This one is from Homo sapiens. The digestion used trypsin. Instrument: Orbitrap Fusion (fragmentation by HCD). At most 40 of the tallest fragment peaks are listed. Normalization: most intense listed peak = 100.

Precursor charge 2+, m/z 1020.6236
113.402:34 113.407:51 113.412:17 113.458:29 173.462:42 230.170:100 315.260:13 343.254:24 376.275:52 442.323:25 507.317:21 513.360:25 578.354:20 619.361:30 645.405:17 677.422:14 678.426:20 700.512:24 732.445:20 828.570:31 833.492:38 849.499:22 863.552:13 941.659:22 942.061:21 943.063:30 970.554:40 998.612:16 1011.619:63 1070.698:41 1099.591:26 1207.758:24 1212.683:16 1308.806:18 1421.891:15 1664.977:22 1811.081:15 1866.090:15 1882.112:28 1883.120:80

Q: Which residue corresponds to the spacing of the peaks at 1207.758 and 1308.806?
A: The residue matching the gap of 101.048 is threonine (T), residue mass 101.048.

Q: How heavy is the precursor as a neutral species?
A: 2039.233 Da, the result of (m/z minus 1.00728) times 2.

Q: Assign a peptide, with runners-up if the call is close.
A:
1) (tmt)-LK(tmt)QIEHTLNEK(tmt) | 0.99

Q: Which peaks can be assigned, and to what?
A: cleaved tag = 230.17; parent-H2O++ = 1011.62; y1 = 376.28; b5 = 1070.70; y6 = 970.55; y5 = 833.49; b3 = 828.57; y3 = 619.36; y7 = 1099.59; b2 = 700.51; b1 = 343.25; b6 = 1207.76; b10 = 1664.98; y10++ = 849.50; b4 = 941.66; y4 = 732.45; b7 = 1308.81; y8 = 1212.68; b8 = 1421.89; a1 = 315.26

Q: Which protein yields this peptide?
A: cAMP-dependent protein kinase catalytic subunit alpha (PRKACA, P17612), residues 83 to 93; number of other genes with the same peptide: 1.

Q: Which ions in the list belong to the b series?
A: b1, b2, b3, b4, b5, b6, b7, b8 and b10.

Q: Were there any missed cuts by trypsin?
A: 1 (after K2).

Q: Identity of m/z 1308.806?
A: The peak at m/z 1308.806 is b7: the first 7 residues (LKQIEHT), charge 1+.